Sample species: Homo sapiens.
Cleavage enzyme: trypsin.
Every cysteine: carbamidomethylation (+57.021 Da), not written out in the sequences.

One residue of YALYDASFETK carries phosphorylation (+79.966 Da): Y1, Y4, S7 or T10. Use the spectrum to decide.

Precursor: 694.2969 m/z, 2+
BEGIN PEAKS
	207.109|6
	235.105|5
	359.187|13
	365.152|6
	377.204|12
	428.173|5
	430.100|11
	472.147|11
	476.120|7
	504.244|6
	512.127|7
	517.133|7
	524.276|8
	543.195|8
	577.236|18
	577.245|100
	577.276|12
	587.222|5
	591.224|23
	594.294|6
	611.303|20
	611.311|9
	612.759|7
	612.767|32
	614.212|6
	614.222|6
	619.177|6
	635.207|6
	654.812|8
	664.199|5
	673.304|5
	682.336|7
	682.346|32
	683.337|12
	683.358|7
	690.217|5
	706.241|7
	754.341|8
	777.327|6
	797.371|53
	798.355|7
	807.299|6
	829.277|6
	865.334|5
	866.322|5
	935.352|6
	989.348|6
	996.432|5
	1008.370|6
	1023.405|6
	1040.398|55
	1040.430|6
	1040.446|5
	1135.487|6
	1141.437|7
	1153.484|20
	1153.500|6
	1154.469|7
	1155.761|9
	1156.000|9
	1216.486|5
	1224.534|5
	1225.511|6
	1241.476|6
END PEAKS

The modified site is Y4, giving YALY[+79.9663]DASFETK. What is seen for y9(2+) at 577.245, y8 at 1040.398 and y9 at 1153.484 fits Y4 and does not fit Y1. The modification must be on Y4, not on S7, to fit b4 at 591.224, y5 at 611.303 and y7 at 797.371. On the basis of b4 at 591.224, y5 at 611.303 and y7 at 797.371, the site that fits is Y4, not T10.

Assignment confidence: high, 99%
Ion assignments: 577.245: y9(2+) | 1040.398: y8 | 797.371: y7 | 591.224: b4 | 611.303: y5 | 1153.484: y9 | 359.187: y3-H2O | 377.204: y3 | 472.147: internal LY[+79.9663]D | 430.100: internal Y[+79.9663]DA | 524.276: y4 | 517.133: internal Y[+79.9663]DAS | 682.336: y6 | 706.241: b5 | 612.759: y10(2+) | 207.109: a2 | 1135.487: y9-H2O | 1241.476: b10 | 1224.534: y10 | 235.105: b2